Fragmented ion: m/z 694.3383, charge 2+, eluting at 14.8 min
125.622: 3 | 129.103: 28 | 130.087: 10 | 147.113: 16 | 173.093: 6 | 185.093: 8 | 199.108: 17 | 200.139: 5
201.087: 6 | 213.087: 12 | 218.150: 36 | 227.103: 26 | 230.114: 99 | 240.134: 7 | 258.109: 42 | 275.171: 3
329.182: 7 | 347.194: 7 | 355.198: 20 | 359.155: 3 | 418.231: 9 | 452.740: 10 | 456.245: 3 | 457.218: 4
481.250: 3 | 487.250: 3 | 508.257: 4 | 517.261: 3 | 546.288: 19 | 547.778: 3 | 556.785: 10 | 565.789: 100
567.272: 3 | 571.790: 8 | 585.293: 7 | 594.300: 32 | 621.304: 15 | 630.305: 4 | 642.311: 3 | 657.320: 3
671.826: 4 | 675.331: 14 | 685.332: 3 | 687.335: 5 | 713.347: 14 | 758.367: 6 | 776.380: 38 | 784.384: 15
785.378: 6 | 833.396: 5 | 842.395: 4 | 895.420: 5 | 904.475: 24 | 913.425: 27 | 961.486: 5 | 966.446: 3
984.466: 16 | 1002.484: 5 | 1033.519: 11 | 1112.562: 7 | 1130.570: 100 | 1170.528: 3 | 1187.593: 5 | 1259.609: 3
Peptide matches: {"(cam)-AEPEKTEGAAEAK": "85%"}
Mods: carbamidomethylation on the N-terminus
Formula: C57H94N16O24
Matched intensity: 80%
Bond coverage: 11 of 12
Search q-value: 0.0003
Protein match: Brain acid soluble protein 1 (BASP1, P80723)
Location: 85-97
Fragment ions:
y1-H2O 129.103
y1-NH3 130.087
y1 147.113
int. AE-CO 173.093
int. EP-CO 199.108
y2-H2O 200.139
int. AE 201.087
y2 218.150
int. EP 227.103
a2 230.114
b2 258.109
y3-H2O 329.182
y3 347.194
int. PEK 355.198
int. TEGA 359.155
y4 418.231
y9++ 452.740
int. PEKT 456.245
y10-H2O++ 508.257
y10++ 517.261
y6 546.288
y11-H2O++ 556.785
y11++ 565.789
int. PEKTE 585.293
y12-H2O++ 621.304
y12++ 630.305
int. PEKTEG 642.311
y7-H2O 657.320
y7 675.331
parent-H2O++ 685.332
b6 713.347
y8-H2O 758.367
y8 776.380
b7 842.395
y9 904.475
y10 1033.519
y11-H2O 1112.562
y11 1130.570
b11 1170.528
y12 1259.609

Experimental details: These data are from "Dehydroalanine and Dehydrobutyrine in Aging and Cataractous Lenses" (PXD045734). Biological source: Homo sapiens. Conditions of this sample: material: lens fiber cells; extract: urea-insoluble fraction. Proteins were proteolysed with trypsin. Acquired on Q Exactive with HCD.